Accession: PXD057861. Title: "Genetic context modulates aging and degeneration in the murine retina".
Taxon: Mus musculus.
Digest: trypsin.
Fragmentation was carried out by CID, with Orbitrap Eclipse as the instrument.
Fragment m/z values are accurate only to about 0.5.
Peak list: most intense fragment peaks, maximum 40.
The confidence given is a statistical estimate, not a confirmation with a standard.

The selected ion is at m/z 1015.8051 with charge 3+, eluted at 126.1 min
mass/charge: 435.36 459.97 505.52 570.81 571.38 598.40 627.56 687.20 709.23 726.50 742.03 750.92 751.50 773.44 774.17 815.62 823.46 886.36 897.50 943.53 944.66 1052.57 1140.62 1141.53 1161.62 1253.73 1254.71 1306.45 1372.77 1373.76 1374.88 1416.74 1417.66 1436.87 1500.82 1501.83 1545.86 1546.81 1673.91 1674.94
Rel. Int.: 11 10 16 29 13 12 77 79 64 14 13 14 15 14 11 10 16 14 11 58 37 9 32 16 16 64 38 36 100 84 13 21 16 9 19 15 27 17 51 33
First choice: (+304.21)-VDSGC(+57.02)WMLYEQPNFAGC(+57.02)QYFLR (99%)
PTMs: a TMTpro tag on the N-terminus, carbamidomethylation on C5 and carbamidomethylation on C17
Molecular formula: C131[13C]7H198N32[15N]2O38S3
Precursor error: -0.3 ppm
Explained intensity: 83%
Bonds covered: 12 of 21
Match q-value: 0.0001
Neutral mass: 3044.393 Da
Stretches of unproven order: V1-C5, P12-N13, F14-A15, G16-C17, F20-R22
Peak labels: 435.36 y_3 | 505.52 b_6^2 | 598.40 y_4 | 627.56 b_8^2 | 687.20 y_11^2 | 726.50 y_5 | 750.92 y_12^2 | 773.44 b_10^2 | 815.62 y_13^2 | 823.46 b_5 | 886.36 b_12^2 or y_6 | 943.53 y_7 | 944.66 y_7 isotope | 1140.62 b_7 | 1141.53 b_7 isotope | 1161.62 y_9 | 1253.73 b_8 | 1254.71 b_8 isotope | 1306.45 b_19^2 | 1372.77 y_11 | 1373.76 y_11 isotope | 1416.74 b_9 | 1417.66 b_9 isotope | 1500.82 y_12 | 1501.83 y_12 isotope | 1545.86 b_10 | 1546.81 b_10 isotope | 1673.91 b_11 | 1674.94 b_11 isotope